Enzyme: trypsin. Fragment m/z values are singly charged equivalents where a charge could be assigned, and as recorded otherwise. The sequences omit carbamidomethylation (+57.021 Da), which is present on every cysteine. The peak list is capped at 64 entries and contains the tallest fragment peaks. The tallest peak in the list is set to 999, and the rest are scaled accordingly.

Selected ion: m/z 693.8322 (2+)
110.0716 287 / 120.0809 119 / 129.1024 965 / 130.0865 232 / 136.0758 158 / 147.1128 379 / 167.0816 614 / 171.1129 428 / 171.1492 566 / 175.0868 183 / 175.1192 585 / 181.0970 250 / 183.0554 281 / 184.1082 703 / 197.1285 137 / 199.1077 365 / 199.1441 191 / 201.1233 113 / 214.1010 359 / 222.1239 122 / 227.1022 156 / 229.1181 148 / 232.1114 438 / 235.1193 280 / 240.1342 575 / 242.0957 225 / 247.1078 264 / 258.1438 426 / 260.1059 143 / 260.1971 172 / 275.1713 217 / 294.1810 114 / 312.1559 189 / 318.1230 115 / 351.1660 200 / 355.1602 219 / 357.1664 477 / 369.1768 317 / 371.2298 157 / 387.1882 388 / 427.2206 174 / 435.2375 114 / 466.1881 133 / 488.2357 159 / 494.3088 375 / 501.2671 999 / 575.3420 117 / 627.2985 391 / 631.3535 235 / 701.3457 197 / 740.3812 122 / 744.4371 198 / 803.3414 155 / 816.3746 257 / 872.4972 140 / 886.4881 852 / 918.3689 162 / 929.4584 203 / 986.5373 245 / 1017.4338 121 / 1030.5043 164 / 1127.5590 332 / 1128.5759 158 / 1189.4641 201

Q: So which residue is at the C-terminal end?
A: Lysine [K].

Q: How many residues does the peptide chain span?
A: Peptide length = 12 residues.

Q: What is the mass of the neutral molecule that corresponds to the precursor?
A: That works out to 1385.650 Da: (m/z − 1.00728) × 2.

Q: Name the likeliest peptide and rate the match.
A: QMPTLDAEPEQK (confidence 99%)

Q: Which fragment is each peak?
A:
129.1024 y1-H2O
130.0865 y1-NH3
147.1128 y1
232.1114 a2
242.0957 b2-H2O
258.1438 y2-NH3
260.1059 b2
275.1713 y2
355.1602 internal PEQ
387.1882 y3-NH3
427.2206 internal PTLD
501.2671 y4
627.2985 internal PTLDAE
701.3457 y6
816.3746 y7
929.4584 y8
1030.5043 y9
1127.5590 y10